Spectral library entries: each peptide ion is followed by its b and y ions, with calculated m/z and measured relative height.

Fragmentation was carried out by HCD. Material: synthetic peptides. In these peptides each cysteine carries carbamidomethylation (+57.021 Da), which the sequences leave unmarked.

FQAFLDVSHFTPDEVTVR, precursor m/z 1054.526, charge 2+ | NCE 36
175.119	28	y1
274.187	6	y2
276.134	100	b2
347.171	91	b3
375.235	8	y3
474.303	22	y4
494.240	7	b4
600.804	4	y10^2
603.346	65	y5
644.320	2	y11^2
718.373	4	y6
722.351	4	b6
751.368	3	y13^2
807.910	2	y14^2
815.426	50	y7
881.444	3	y15^2
916.473	39	y8
916.963	2	y16^2
1063.542	51	y9
1192.579	3	b10
1200.601	31	y10
1287.633	46	y11
1293.626	2	b11
1386.701	21	y12
1501.728	21	y13
1614.812	12	y14
1761.881	4	y15
1832.918	4	y16

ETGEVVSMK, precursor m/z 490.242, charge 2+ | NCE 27
147.113	19	y1
231.098	12	b2
232.631	1	y4^2
278.153	15	y2
282.165	2	y5^2
288.119	4	b3
346.686	1	y6^2
365.185	100	y3
375.197	4	y7^2
417.162	1	b4
425.721	8	y8^2
464.254	91	y4
516.230	1	b5
563.322	98	y5
615.298	1	b6
692.365	12	y6
749.386	73	y7
850.434	7	y8

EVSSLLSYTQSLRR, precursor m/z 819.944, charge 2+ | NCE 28
175.119	67	y1
229.118	18	b2
403.182	4	b4
462.257	4	y7^2
505.773	6	y8^2
516.266	11	b5
618.857	12	y10^2
629.350	13	b6
659.395	4	y5
662.373	6	y11^2
755.423	100	y13^2
923.506	5	y7
1010.538	20	y8
1123.622	16	y9
1464.769	26	b13

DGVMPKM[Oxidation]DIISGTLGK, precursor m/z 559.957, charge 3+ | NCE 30
147.113	12	y1
173.056	10	b2
204.134	21	y2
272.124	63	b3
317.218	12	y3
338.205	3	y7^2
403.165	8	b4
418.266	3	y4
445.691	7	b8^2
452.261	2	y9^2
475.287	21	y5
562.320	100	y6
589.826	12	y11^2
638.352	40	y12^2
675.404	79	y7
703.873	35	y13^2
788.488	6	y8
890.375	35	b8
1003.459	24	b9
1050.550	5	y10

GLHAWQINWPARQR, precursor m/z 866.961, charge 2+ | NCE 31
175.119	74	y1
303.178	26	y2
308.172	100	b3
379.209	95	b4
565.288	31	b5
627.369	27	y5
677.860	15	y10^2
693.347	40	b6
713.379	24	y11^2
779.905	9	b13^2
781.908	42	y12^2
806.431	25	b7
813.448	21	y6
838.450	13	y13^2
920.474	19	b8
927.491	21	y7
1040.575	14	y8
1106.553	29	b9
1168.633	13	y9
1354.713	14	y10
1425.750	12	y11
1430.744	14	b12
1558.803	16	b13

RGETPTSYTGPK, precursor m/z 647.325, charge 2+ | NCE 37
147.113	24	y1
214.130	2	b2
244.166	100	y2
301.187	92	y3
321.664	1	b6^2
343.172	15	b3
365.180	1	b7^2
402.235	41	y4
425.719	1	y8^2
444.220	18	b4
497.235	3	b9^2
565.298	9	y5
642.321	17	b6
652.330	6	y6
729.353	37	b7
753.378	2	y7
850.430	12	y8
892.416	20	b8
951.478	5	y9
993.464	17	b9
1050.485	47	b10
1080.521	1	y10
1137.542	4	y11
1147.538	2	b11

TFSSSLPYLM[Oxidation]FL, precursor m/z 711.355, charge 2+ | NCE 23
132.102	4	y1
249.123	10	b2
279.170	34	y2
336.155	3	b3
426.206	18	y3
539.290	6	y4
623.304	17	b6
702.353	28	y5
799.406	100	y6
883.420	3	b8
912.490	4	y7
996.504	7	b9
1143.539	15	b10
1173.586	5	y10
1290.608	4	b11

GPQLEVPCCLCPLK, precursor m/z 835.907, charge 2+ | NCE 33
147.113	3	y1
155.081	7	b2
260.197	2	y2
283.140	31	b3
357.250	15	y3
396.224	13	b4
517.280	16	y4
524.243	3	y8^2
525.267	15	b5
573.777	1	y9^2
624.335	9	b6
630.364	3	y5
721.388	1	b7
790.395	5	y6
807.396	1	y13^2
881.419	1	b8
950.426	5	y7
1047.478	100	y8
1146.547	26	y9
1154.533	1	b10
1275.589	17	y10
1314.564	1	b11
1388.673	10	y11
1516.732	1	y12

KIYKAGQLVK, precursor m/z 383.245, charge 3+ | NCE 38
147.113	100	y1
180.136	1	y3^2
242.186	8	b2
244.166	1	y4^2
246.181	55	y2
331.205	8	b6^2
359.265	27	y3
372.242	12	y7^2
405.250	32	b3
453.774	3	y8^2
487.324	4	y4
510.316	1	y9^2
533.345	4	b4
544.345	39	y5
604.382	2	b5
615.382	77	y6
743.477	29	y7
789.462	4	b7
906.541	9	y8

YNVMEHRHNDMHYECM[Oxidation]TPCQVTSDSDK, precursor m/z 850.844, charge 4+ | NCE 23
147.113	3	y1
262.140	2	y2
278.114	11	b2
349.172	6	y3
377.182	2	b3
464.199	3	y4
520.222	2	y9^2
534.246	2	b8^2
551.231	14	y5
568.748	100	y10^2
619.272	9	y11^2
619.591	4	b14^3
648.781	7	b10^2
652.278	47	y6
672.935	9	b15^3
721.947	23	b16^3
740.616	10	y18^3
751.347	30	y7
755.629	62	b17^3
772.805	4	y13^2
782.830	8	b12^2
787.980	4	b18^3
841.324	12	b19^3
864.362	6	b13^2
879.405	22	y8
884.010	21	b20^3
917.033	17	b21^3
928.883	15	b14^2
930.425	4	b7
950.715	4	b22^3
1008.731	4	y24^3
1039.436	11	y9
1041.754	6	y25^3
1079.769	3	y26^3
1082.416	8	b16^2
1132.940	32	b17^2
1136.489	71	y10
1237.536	6	y11
1261.482	3	b19^2
1325.511	3	b20^2

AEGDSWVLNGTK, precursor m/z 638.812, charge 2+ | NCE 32
147.113	9	y1
201.087	100	b2
248.160	6	y2
258.108	16	b3
305.182	27	y3
373.135	13	b4
409.232	2	y7^2
419.225	54	y4
452.748	1	y8^2
460.167	5	b5
532.309	90	y5
603.293	1	y11^2
631.377	83	y6
646.247	3	b6
745.315	2	b7
817.457	41	y7
904.489	46	y8
972.442	1	b9
1019.516	15	y9
1076.537	99	y10
1205.580	3	y11